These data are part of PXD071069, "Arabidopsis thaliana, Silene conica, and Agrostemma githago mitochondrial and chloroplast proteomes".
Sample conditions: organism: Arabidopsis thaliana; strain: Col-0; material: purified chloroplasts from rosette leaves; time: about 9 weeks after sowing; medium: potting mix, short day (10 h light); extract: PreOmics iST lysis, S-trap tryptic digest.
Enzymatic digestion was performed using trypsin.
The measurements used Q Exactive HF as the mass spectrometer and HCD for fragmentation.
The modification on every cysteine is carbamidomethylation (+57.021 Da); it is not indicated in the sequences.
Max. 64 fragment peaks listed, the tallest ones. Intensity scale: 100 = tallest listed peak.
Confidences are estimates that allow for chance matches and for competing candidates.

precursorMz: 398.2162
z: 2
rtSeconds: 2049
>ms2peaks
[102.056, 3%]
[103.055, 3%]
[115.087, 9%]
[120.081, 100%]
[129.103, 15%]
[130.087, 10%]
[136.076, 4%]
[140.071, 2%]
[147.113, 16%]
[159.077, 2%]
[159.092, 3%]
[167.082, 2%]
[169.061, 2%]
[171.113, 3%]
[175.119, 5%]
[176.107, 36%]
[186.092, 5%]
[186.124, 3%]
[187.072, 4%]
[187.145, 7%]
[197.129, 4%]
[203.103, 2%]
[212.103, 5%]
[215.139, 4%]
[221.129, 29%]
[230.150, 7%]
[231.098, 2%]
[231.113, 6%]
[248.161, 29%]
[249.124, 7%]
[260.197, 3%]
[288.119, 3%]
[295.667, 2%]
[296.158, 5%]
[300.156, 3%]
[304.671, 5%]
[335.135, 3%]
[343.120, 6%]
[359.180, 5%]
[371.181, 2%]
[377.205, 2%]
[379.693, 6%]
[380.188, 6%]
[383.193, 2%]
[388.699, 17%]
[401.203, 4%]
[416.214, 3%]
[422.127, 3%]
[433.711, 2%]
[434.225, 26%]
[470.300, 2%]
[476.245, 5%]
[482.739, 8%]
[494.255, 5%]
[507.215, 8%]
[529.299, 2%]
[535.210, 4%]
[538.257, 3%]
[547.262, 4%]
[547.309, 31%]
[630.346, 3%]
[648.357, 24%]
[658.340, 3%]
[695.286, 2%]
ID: FTLGETK - 99%
Modified residues: none
Formula: C36H58N8O12
Theoretical neutral mass: 794.4174 Da
Bond coverage: 6 of 6
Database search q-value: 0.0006
Stretches of unproven order: none
Peak annotations: 102.056 (imm(E)), 120.081 (imm(F)), 129.103 (y1-H2O), 130.087 (y1-NH3), 147.113 (y1), 159.077 (int GE-CO), 169.061 (int GE-H2O), 171.113 (int LG), 187.072 (int GE), 187.145 (int TL-CO), 197.129 (int TL-H2O), 203.103 (int ET-CO), 215.139 (int TL), 221.129 (a2), 230.150 (y2-H2O), 231.098 (int ET), 231.113 (b2-H2O), 248.161 (y2), 249.124 (b2), 288.119 (int GET), 300.156 (int LGE), 377.205 (y3), 401.203 (int TLGE), 416.214 (y4-H2O), 434.225 (y4), 529.299 (y5-H2O), 547.309 (y5), 630.346 (y6-H2O), 648.357 (y6)